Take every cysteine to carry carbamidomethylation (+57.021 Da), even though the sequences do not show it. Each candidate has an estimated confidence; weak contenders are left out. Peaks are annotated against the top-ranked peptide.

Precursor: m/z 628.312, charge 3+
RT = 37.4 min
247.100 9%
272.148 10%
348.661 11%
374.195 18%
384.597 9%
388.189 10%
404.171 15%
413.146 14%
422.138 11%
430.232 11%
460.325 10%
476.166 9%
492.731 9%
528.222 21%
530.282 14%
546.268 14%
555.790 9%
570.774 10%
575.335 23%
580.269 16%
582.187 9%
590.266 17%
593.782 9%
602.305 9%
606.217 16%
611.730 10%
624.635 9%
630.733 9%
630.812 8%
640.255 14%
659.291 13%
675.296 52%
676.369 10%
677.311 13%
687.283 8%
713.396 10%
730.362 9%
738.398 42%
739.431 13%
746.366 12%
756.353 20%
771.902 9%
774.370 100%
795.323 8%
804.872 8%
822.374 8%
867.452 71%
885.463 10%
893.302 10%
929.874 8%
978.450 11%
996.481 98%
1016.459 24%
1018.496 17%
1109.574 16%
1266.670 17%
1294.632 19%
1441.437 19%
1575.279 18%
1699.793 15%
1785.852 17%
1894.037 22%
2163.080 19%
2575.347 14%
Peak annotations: y5 at 575.34 | b6 at 675.30 | y6 at 738.40 | a7 at 746.37 | b7-H2O at 756.35 | b7 at 774.37 | y7 at 867.45 | y8 at 996.48 | y9 at 1109.57
Likeliest peptide: TKNSDEVIEEYDSIIK
Est. probability: 90%
Share of listed intensity explained: 39%
Bonds covered: 6 of 15
Organism: Flavobacterium johnsoniae
Measured neutral mass: 1881.914 Da

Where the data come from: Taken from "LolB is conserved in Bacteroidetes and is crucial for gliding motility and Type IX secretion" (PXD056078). The sample was obtained from Flavobacterium johnsoniae. The protease used was trypsin. The peptides were measured on timsTOF Pro.